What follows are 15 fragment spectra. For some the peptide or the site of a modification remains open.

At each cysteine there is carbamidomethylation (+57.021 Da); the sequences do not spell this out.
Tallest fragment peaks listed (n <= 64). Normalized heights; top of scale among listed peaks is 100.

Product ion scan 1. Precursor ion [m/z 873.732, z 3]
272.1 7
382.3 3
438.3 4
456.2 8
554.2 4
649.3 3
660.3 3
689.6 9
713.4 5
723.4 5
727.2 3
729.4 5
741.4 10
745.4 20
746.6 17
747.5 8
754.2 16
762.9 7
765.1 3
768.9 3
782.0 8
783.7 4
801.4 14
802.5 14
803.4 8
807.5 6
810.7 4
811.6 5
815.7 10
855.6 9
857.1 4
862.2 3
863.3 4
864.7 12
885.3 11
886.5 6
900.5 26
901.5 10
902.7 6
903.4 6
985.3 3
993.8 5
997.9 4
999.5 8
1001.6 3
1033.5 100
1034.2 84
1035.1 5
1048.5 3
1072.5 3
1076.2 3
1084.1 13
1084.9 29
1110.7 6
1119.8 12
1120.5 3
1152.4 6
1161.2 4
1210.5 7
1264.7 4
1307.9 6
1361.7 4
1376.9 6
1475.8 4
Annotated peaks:
| m/z | ion |
|---|---|
| 1033.5 | y(21)++ |
| 689.6 | y(21)+++ |
| 1084.1 | y(22)++ +T |
| 1119.8 | y(23)++ +A |
| 382.3 | b(3)+ +T(ph)VT |
| 554.2 | b(5)+ +AT |
| 456.2 | b(5)-H3PO4+ |
| 754.2 | y(16)-H2O++ or y(16)-NH3++ |
What it could be: {"T(ph)VTATPEDAEAAAGGAEAEAEQPKPK": 0.50, "TVT(ph)ATPEDAEAAAGGAEAEAEQPKPK": 0.30, "TVTAT(ph)PEDAEAAAGGAEAEAEQPKPK": 0.05}
Localization is not certain.

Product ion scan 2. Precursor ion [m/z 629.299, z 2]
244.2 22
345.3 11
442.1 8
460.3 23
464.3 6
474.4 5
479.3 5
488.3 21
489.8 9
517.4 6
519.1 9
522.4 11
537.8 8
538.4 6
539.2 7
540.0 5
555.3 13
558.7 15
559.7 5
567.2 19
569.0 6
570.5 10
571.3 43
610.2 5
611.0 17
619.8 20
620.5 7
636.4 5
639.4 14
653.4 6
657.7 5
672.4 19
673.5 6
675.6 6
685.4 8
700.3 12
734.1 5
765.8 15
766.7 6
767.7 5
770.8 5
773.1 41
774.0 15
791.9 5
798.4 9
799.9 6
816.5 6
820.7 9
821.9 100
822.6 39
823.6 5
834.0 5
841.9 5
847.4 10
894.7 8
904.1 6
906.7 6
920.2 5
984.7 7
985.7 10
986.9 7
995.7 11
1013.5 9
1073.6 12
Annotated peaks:
| m/z | ion |
|---|---|
| 345.3 | y(3)+ +AVR |
| 460.3 | y(4)+ +D |
| 672.4 | y(6)+ +LV |
| 906.7 | y(8)+ +SM(ox) |
| 1073.6 | y(9)+ +S(ph) |
| 798.4 | b(7)+ |
| 984.7 | b(9)+ +DA |
| 488.3 | b(5)-H3PO4+ |
| 700.3 | b(7)-H3PO4+ |
| 985.7 | b(10)-H3PO4+ |
| 620.5 | parent-H2O++ |
| 673.5 | y(6)+ M+1 |
What it could be: {"AIS(ph)SM(ox)LVDAVR": 0.70, "AISS(ph)M(ox)LVDAVR": 0.20}
Localization is not certain.

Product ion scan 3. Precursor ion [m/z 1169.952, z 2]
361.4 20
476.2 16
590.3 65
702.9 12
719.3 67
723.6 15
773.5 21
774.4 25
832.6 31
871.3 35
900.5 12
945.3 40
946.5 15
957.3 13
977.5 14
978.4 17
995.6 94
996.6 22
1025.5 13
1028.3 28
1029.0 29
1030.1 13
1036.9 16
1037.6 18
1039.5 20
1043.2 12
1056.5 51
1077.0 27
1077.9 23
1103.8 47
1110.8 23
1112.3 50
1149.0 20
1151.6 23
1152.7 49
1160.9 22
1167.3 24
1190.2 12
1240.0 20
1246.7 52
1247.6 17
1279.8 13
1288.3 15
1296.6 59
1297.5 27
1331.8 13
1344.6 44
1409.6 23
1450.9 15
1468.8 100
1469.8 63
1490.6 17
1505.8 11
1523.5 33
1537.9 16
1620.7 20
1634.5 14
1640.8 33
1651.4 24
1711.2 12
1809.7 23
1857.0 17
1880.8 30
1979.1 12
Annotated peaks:
| m/z | ion |
|---|---|
| 361.4 | y(3)+ +SVR |
| 476.2 | y(4)+ +D |
| 590.3 | y(5)+ +N |
| 719.3 | y(6)+ +E |
| 832.6 | y(7)+ +I |
| 995.6 | y(8)+ +Y |
| 1110.8 | y(9)+ +D |
| 1296.6 | y(11)+ +EG |
| 1468.8 | y(13)+ +GD |
| 1640.8 | y(15)+ +GD |
| 871.3 | b(8)+ |
| 1043.2 | b(10)+ +GD |
| 1344.6 | b(13)+ +EGD |
| 1620.7 | b(15)+ +YI |
| 977.5 | y(8)-H2O+ |
| 978.4 | y(8)-NH3+ |
| 773.5 | b(8)-H3PO4+ |
| 945.3 | b(10)-H3PO4+ |
| 1409.6 | b(14)-H3PO4+ |
| 1880.8 | b(18)-H3PO4+ |
| 900.5 | a(9)+ |
| 1160.9 | parent-H2O++ |
| 946.5 | b(10)-H3PO4+ M+1 |
| 996.6 | y(8)+ M+1 |
| 1297.5 | y(11)+ M+1 |
| 1469.8 | y(13)+ M+1 |
What it could be: {"APS(ph)EFSGDGDEGDYIENDSVR": 0.55, "APSEFS(ph)GDGDEGDYIENDSVR": 0.40}
Localization is not certain.

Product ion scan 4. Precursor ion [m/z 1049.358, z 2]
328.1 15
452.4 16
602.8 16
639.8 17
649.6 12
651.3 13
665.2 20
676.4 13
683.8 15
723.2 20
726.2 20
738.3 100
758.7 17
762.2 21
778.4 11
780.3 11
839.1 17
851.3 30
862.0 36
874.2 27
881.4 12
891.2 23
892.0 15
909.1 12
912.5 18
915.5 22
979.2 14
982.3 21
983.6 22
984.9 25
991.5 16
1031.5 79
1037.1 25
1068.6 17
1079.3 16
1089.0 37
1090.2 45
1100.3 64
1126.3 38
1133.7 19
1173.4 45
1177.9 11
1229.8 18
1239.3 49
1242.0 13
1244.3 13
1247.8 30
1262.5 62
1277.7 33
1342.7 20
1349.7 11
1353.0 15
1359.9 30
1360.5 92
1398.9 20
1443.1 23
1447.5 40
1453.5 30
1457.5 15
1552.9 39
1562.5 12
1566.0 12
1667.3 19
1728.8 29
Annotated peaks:
| m/z | ion |
|---|---|
| 651.3 | y(6)+ |
| 738.3 | y(7)+ +S |
| 851.3 | y(8)+ +L |
| 1126.3 | y(11)+ +GAF |
| 676.4 | b(7)+ |
| 1100.3 | b(11)+ |
| 1360.5 | b(13)+ +FL |
| 1447.5 | b(14)+ +S |
| 1562.5 | b(15)+ +D |
| 1453.5 | y(14)-H3PO4+ |
| 874.2 | b(9)-H3PO4+ |
| 1262.5 | b(13)-H3PO4+ |
| 1349.7 | b(14)-H3PO4+ |
What it could be: {"MGGDGEES(ph)EGAFLSDSDDEA": 0.90}

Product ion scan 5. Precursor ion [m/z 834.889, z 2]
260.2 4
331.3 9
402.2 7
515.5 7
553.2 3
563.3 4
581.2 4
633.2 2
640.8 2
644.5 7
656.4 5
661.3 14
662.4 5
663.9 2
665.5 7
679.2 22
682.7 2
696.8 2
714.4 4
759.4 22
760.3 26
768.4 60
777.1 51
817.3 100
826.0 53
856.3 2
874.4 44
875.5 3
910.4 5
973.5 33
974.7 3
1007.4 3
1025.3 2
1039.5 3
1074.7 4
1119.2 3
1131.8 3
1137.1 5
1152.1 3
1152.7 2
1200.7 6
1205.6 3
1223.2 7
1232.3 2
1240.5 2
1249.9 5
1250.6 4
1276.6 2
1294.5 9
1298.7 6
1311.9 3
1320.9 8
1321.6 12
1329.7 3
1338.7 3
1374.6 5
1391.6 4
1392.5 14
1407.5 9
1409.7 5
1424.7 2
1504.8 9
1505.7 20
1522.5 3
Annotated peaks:
| m/z | ion |
|---|---|
| 260.2 | y(2)+ +LK |
| 331.3 | y(3)+ +A |
| 402.2 | y(4)+ +A |
| 515.5 | y(5)+ +L |
| 644.5 | y(6)+ +E |
| 759.4 | y(7)+ +D |
| 874.4 | y(8)+ +D |
| 973.5 | y(9)+ +V |
| 1074.7 | y(10)+ +T |
| 1131.8 | y(11)+ +G |
| 1298.7 | y(12)+ +S(ph) |
| 714.4 | y(13)++ +E |
| 910.4 | b(8)+ |
| 1025.3 | b(9)+ +D |
| 1338.7 | b(12)+ +ELA |
| 1200.7 | y(12)-H3PO4+ |
| 1329.7 | y(13)-H3PO4+ |
| 665.5 | y(13)-H3PO4++ |
| 679.2 | b(6)-NH3+ |
| 1007.4 | b(9)-H2O+ |
| 1240.5 | b(12)-H3PO4+ |
| 1321.6 | b(12)-NH3+ |
| 1311.9 | b(13)-H3PO4+ |
| 1391.6 | b(13)-H2O+ |
| 1392.5 | b(13)-NH3+ |
| 1424.7 | b(14)-H3PO4+ |
| 1504.8 | b(14)-H2O+ |
| 1505.7 | b(14)-NH3+ |
| 826.0 | parent-H2O++ |
| 875.5 | y(8)+ M+1 |
What it could be: {"QLES(ph)GTVDDELAALK": 0.99}

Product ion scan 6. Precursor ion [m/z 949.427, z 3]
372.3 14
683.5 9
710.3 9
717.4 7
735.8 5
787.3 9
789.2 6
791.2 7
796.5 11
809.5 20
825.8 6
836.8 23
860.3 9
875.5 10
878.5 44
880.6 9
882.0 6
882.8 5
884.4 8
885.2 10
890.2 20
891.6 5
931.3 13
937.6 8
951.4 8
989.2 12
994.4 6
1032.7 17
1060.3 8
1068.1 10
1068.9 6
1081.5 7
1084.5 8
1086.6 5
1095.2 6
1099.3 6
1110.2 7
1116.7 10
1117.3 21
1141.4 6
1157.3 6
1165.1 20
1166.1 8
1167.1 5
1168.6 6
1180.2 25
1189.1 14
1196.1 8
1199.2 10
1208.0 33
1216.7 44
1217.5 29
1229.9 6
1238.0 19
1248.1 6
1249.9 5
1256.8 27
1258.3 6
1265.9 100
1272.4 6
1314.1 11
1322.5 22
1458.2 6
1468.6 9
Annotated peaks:
| m/z | ion |
|---|---|
| 372.3 | y(4)+ |
| 683.5 | y(7)+ +TPL |
| 994.4 | y(10)+ +SGS(ph) |
| 825.8 | y(15)++ |
| 1081.5 | y(20)++ |
| 1265.9 | y(24)++ |
| 1322.5 | b(25)++ |
| 809.5 | y(9)-H3PO4+ |
| 860.3 | y(16)-H3PO4++ |
| 989.2 | y(19)-H3PO4++ |
| 1032.7 | y(20)-H3PO4++ |
| 1068.1 | y(21)-H3PO4++ |
| 1208.0 | y(23)-H2O++ |
| 1256.8 | y(24)-H2O++ |
| 796.5 | b(16)-H3PO4++ |
| 1189.1 | b(23)-H3PO4++ |
| 836.8 | b(16)-NH3++ or b(16)-H2O++ |
| 1117.3 | y(21)++ or y(22)-H3PO4++ |
| 1216.7 | y(24)-H3PO4++ or y(23)++ |
| 1238.0 | b(23)++ or b(24)-H3PO4++ |
What it could be: {"TSQPTVASGSIS(ph)HQDLYSGS(ph)TPLPAGK": 0.30, "TSQPTVASGS(ph)ISHQDLYSGS(ph)TPLPAGK": 0.15, "TSQPTVASGSIS(ph)HQDLYSGST(ph)PLPAGK": 0.15, "TSQPTVASGSIS(ph)HQDLYS(ph)GSTPLPAGK": 0.10}
Localization is not certain.

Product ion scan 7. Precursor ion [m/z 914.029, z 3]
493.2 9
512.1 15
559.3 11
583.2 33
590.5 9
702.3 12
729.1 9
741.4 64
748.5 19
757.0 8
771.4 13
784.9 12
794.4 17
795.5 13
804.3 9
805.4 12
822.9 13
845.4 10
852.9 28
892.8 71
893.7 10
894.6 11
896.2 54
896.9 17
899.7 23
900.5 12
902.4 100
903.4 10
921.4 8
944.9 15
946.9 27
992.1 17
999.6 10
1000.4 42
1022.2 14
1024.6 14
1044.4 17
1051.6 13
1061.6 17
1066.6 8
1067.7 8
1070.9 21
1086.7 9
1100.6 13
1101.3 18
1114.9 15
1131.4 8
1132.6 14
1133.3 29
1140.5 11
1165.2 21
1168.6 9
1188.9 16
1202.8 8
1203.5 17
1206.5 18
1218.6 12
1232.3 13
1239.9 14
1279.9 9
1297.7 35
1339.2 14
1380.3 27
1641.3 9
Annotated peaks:
| m/z | ion |
|---|---|
| 512.1 | y(4)+ |
| 583.2 | y(5)+ +A |
| 741.4 | y(7)+ +SA |
| 1000.4 | y(10)+ +TSA |
| 1101.3 | y(11)+ +T |
| 1024.6 | y(20)++ |
| 1132.6 | y(22)++ +DT |
| 1232.3 | y(24)++ +QA |
| 1380.3 | b(12)+ |
| 921.4 | b(17)++ |
| 1114.9 | b(22)++ |
| 1188.9 | b(23)++ +M(ox) |
| 1297.7 | b(25)++ +AM(ox) |
What it could be: {"NYQADTSNDGAY(ph)SATTTSASAAM(ox)AM(ox)K": 0.45, "NYQADTSNDGAYS(ph)ATTTSASAAM(ox)AM(ox)K": 0.30, "NYQADTS(ph)NDGAYSATTTSASAAM(ox)AM(ox)K": 0.15, "NYQADT(ph)SNDGAYSATTTSASAAM(ox)AM(ox)K": 0.05}
Localization is not certain.

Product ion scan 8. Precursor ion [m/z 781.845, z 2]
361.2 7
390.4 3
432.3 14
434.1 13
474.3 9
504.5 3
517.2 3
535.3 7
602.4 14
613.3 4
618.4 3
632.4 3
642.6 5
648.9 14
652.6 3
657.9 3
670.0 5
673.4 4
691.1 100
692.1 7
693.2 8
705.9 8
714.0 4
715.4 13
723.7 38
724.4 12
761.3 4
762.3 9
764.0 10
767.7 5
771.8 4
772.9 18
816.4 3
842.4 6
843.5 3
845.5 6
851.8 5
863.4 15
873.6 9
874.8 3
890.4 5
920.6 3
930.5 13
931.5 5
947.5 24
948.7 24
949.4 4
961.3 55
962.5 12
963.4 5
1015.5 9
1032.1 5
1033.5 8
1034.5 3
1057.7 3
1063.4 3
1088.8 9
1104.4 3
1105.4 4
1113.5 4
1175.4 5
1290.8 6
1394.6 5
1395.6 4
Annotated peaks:
| m/z | ion |
|---|---|
| 361.2 | y(3)+ +ADR |
| 432.3 | y(4)+ +A |
| 602.4 | y(6)+ +GL |
| 816.4 | y(8)+ +LT |
| 873.6 | y(9)+ +G |
| 930.5 | y(10)+ +G |
| 1088.8 | y(12)+ +GT |
| 670.0 | y(14)++ +YS |
| 961.3 | b(10)+ |
| 434.1 | b(5)-H3PO4+ |
| 535.3 | b(6)-H3PO4+ |
| 762.3 | b(9)-H3PO4+ |
| 842.4 | b(9)-H2O+ |
| 863.4 | b(10)-H3PO4+ |
| 920.6 | b(11)-H3PO4+ |
| 1033.5 | b(12)-H3PO4+ |
| 1113.5 | b(12)-H2O+ |
| 1104.4 | b(13)-H3PO4+ |
| 1290.8 | b(15)-H3PO4+ |
| 772.9 | parent-H2O++ |
| 843.5 | b(9)-H2O+ M+1 |
| 931.5 | y(10)+ M+1 |
| 962.5 | b(10)+ M+1 |
| 1034.5 | b(12)-H3PO4+ M+1 |
What it could be: {"GS(ph)YSGTGGLTGLAADR": 0.85, "GSYS(ph)GTGGLTGLAADR": 0.15}
Localization is not certain.

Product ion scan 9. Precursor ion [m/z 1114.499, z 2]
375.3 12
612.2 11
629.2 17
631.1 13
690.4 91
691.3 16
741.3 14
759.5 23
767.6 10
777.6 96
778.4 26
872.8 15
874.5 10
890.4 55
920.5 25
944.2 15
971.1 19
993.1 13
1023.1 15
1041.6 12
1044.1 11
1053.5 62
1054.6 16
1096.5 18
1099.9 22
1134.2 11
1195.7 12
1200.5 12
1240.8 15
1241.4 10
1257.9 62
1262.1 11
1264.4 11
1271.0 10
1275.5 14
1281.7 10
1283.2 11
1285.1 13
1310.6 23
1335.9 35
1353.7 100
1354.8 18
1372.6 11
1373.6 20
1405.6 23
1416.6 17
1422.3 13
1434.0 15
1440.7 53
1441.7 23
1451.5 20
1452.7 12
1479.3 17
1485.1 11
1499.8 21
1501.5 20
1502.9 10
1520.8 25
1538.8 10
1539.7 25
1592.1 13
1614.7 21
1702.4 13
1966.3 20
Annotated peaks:
| m/z | ion |
|---|---|
| 375.3 | y(3)+ +LDK |
| 690.4 | y(6)+ +PAF |
| 777.6 | y(7)+ +S |
| 890.4 | y(8)+ +I |
| 1053.5 | y(9)+ +Y |
| 1200.5 | y(10)+ +F |
| 1257.9 | y(11)+ +G |
| 1372.6 | y(12)+ +D |
| 1501.5 | y(13)+ +E |
| 1614.7 | y(14)+ +I |
| 971.1 | b(8)+ |
| 1451.5 | b(12)+ |
| 629.2 | b(6)-H3PO4+ |
| 1353.7 | b(12)-H3PO4+ |
| 1440.7 | b(13)-H3PO4+ |
| 691.3 | y(6)+ M+1 |
| 778.4 | y(7)+ M+1 |
| 1054.6 | y(9)+ M+1 |
| 1354.8 | b(12)-H3PO4+ M+1 |
| 1441.7 | b(13)-H3PO4+ M+1 |
What it could be: {"AS(ph)FNNIEDGFYISPAFLDK": 0.99}

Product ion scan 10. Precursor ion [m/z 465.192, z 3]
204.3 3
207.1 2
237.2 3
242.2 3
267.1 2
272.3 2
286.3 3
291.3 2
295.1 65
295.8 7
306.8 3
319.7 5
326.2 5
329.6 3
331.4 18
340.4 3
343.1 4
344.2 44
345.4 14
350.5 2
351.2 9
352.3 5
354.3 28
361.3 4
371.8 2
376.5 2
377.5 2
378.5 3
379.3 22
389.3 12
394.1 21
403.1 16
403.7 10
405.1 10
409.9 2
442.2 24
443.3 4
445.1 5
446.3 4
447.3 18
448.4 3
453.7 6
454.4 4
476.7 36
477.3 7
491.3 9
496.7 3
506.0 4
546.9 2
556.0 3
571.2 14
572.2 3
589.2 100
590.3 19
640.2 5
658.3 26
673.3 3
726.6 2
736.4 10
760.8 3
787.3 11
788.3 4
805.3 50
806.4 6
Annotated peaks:
| m/z | ion |
|---|---|
| 442.2 | y(4)+ |
| 589.2 | y(5)+ +F |
| 295.1 | y(5)++ |
| 736.4 | y(6)+ +F |
| 571.2 | b(5)+ |
| 658.3 | b(6)+ +S |
| 329.6 | b(6)++ |
| 805.3 | b(7)+ +F |
| 476.7 | b(8)++ +F |
| 344.2 | y(4)-H3PO4+ |
| 491.3 | y(5)-H3PO4+ |
| 319.7 | y(6)-H3PO4++ |
| 326.2 | b(4)-H3PO4+ |
| 237.2 | b(5)-H3PO4++ |
| 640.2 | b(6)-H2O+ |
| 787.3 | b(7)-H2O+ |
| 354.3 | b(7)-H3PO4++ |
| 394.1 | b(7)-H2O++ |
| 546.9 | b(10)-H3PO4++ |
| 403.1 | b(7)++ or y(7)-H2O++ |
| 443.3 | y(4)+ M+1 |
| 590.3 | y(5)+ M+1 |
| 806.4 | b(7)+ M+1 |
What it could be: {"KGT(ph)GFSFFGT(ph)GK": 0.99}

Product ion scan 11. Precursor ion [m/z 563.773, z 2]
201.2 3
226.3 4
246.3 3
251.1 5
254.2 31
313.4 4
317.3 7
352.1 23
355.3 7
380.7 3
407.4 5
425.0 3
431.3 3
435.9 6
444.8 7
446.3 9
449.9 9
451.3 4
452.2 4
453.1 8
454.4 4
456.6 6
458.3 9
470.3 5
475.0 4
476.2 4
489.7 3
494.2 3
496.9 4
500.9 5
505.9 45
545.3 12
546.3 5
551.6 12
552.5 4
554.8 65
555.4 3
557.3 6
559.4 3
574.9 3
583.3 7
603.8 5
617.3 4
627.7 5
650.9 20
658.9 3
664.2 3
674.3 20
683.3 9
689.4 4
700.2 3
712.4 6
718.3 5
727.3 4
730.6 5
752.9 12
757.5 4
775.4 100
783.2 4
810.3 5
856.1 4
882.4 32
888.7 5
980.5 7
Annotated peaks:
| m/z | ion |
|---|---|
| 246.3 | y(2)+ +VK |
| 317.3 | y(3)+ +A |
| 446.3 | y(4)+ +E |
| 559.4 | y(5)+ +L |
| 674.3 | y(6)+ +D |
| 775.4 | y(7)+ +T |
| 352.1 | b(3)+ +S(ph)AL |
| 453.1 | b(4)+ +T |
| 810.3 | b(7)+ +DLE |
| 980.5 | b(9)+ +AV |
| 254.2 | b(3)-H3PO4+ |
| 355.3 | b(4)-H3PO4+ |
| 470.3 | b(5)-H3PO4+ |
| 583.3 | b(6)-H3PO4+ |
| 712.4 | b(7)-H3PO4+ |
| 882.4 | b(9)-H3PO4+ |
| 554.8 | parent-H2O++ |
What it could be: {"S(ph)ALTDLEAVK": 0.99}

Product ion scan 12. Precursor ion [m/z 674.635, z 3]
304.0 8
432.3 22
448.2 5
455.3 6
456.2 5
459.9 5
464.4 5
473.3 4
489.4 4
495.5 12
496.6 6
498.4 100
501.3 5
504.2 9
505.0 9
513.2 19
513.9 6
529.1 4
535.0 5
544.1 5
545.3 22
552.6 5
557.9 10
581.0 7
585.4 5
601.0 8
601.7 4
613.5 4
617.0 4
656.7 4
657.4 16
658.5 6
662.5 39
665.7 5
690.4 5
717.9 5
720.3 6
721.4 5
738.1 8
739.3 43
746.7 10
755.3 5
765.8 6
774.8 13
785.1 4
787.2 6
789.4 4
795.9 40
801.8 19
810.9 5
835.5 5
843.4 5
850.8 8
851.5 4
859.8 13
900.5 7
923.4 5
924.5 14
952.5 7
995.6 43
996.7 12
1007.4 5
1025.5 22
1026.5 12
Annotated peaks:
| m/z | ion |
|---|---|
| 304.0 | y(2)+ +ER |
| 432.3 | y(3)+ +Q |
| 545.3 | y(4)+ +L |
| 843.4 | y(7)+ +GQL |
| 900.5 | y(8)+ +G |
| 513.2 | b(5)+ |
| 835.5 | b(9)+ |
| 739.3 | b(16)++ |
| 795.9 | b(17)++ +L |
| 859.8 | b(18)++ +Q |
| 924.5 | b(19)++ +E |
| 923.4 | b(11)-H3PO4+ |
| 690.4 | b(16)-H3PO4++ |
| 810.9 | b(18)-H3PO4++ |
What it could be: {"NS(ph)SSGGPPADATGGQLLQER": 0.40, "NSS(ph)SGGPPADATGGQLLQER": 0.35, "NSSS(ph)GGPPADATGGQLLQER": 0.20}
Localization is not certain.

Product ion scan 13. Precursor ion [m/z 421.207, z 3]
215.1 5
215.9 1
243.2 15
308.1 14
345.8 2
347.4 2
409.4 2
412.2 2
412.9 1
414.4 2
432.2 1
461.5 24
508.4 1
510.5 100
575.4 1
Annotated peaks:
| m/z | ion |
|---|---|
| 510.5 | y(8)++ |
| 243.2 | b(2)+ +LE |
| 215.1 | a(2)+ |
| 308.1 | y(8)-H3PO4+++ or y(7)+++ |
| 461.5 | y(8)-H3PO4++ or y(7)++ |
What it could be: {"LEPMPVPS(ph)RR": 0.70}

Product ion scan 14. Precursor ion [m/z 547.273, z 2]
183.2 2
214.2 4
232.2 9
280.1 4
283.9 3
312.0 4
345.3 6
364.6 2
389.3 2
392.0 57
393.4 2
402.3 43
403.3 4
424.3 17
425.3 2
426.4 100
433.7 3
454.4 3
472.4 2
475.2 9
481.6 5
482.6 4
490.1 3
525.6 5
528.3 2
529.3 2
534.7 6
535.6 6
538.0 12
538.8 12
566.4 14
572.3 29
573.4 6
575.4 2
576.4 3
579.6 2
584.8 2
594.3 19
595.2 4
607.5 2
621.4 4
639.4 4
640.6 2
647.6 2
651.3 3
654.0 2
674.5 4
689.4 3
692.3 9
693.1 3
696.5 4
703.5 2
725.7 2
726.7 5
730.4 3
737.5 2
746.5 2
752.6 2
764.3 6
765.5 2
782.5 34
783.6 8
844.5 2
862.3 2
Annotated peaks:
| m/z | ion |
|---|---|
| 232.2 | y(2)+ +GR |
| 345.3 | y(3)+ +L |
| 402.3 | y(4)+ +G |
| 572.3 | y(6)+ +GL |
| 782.5 | y(8)+ +PL |
| 392.0 | y(8)++ |
| 475.2 | y(9)++ +S(ph) |
| 312.0 | b(3)+ +SGS(ph) |
| 692.3 | b(7)+ |
| 426.4 | y(9)-H3PO4++ |
| 424.3 | b(5)-H3PO4+ |
| 594.3 | b(7)-H3PO4+ |
| 651.3 | b(8)-H3PO4+ |
| 844.5 | b(9)-H2O+ |
| 403.3 | y(4)+ M+1 |
| 425.3 | b(5)-H3PO4+ M+1 |
| 573.4 | y(6)+ M+1 |
| 595.2 | b(7)-H3PO4+ M+1 |
| 693.1 | b(7)+ M+1 |
| 783.6 | y(8)+ M+1 |
What it could be: {"SGS(ph)PLGLGLGR": 0.98}

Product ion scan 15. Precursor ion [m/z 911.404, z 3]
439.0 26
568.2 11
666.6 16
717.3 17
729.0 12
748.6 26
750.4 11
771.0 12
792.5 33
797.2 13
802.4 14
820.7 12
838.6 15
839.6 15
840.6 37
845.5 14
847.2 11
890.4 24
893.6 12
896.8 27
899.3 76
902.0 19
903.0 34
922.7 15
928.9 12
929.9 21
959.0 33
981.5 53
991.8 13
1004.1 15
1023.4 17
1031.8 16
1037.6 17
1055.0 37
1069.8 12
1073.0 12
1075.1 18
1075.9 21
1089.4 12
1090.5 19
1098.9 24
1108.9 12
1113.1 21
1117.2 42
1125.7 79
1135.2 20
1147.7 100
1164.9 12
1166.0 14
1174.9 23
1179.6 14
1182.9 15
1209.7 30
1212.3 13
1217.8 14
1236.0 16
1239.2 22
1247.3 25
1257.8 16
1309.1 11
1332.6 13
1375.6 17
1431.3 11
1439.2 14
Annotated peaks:
| m/z | ion |
|---|---|
| 439.0 | y(3)+ +S(ph)PR |
| 981.5 | y(19)++ |
| 1075.9 | y(21)++ +GM |
| 1174.9 | y(23)++ +PT |
| 1375.6 | b(14)+ |
| 1055.0 | b(22)++ |
| 1147.7 | b(24)++ +NA |
| 1217.8 | y(25)-H3PO4++ |
| 845.5 | b(18)-H2O++ |
| 1125.7 | y(22)++ or y(23)-H3PO4++ |
What it could be: {"SLALPTGMPS(ph)VLAGGSTSADNTNAS(ph)PR": 0.60, "SLALPTGMPSVLAGGS(ph)TSADNTNAS(ph)PR": 0.10, "SLALPTGMPSVLAGGSTS(ph)ADNTNAS(ph)PR": 0.05}
Localization is not certain.

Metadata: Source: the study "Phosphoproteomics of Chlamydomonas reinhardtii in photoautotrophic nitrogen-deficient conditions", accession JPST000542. The digest was prepared with trypsin. MS/MS acquired on LTQ Orbitrap. The fragment scans are low resolution (about ±0.5 m/z).